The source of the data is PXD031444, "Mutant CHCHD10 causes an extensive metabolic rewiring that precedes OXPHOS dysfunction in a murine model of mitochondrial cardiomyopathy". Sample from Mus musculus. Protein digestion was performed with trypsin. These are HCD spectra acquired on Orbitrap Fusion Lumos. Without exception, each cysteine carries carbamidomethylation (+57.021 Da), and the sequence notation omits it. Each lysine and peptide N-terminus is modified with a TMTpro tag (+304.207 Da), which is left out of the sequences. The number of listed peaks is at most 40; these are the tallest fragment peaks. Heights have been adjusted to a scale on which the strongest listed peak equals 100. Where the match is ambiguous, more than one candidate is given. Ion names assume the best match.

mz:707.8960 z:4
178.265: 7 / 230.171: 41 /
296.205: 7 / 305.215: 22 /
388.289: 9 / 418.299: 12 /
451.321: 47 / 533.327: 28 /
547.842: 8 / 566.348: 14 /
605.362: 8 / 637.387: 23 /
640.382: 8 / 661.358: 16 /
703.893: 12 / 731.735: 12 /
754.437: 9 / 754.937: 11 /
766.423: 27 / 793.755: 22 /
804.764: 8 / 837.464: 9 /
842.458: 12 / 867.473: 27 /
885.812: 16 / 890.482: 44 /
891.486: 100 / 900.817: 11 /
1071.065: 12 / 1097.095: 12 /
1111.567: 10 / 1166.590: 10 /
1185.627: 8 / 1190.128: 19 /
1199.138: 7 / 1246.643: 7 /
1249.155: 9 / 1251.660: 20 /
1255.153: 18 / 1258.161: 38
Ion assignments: 305.215 = intact tag, 418.299 = b1, 451.321 = y1, 533.327 = b2, 547.842 = b4²⁺, 566.348 = y2, 637.387 = y3, 640.382 = b6²⁺, 661.358 = y9²⁺, 754.437 = b8²⁺, 754.937 = b8²⁺ isotope, 766.423 = y4, 837.464 = y5
Interpretation: LDKENAIDRAEQAEADK
Certainty: uncertain
Could also be: LDKENALDRAEQAEADK [uncertain]
Measured neutral mass: 2827.555 Da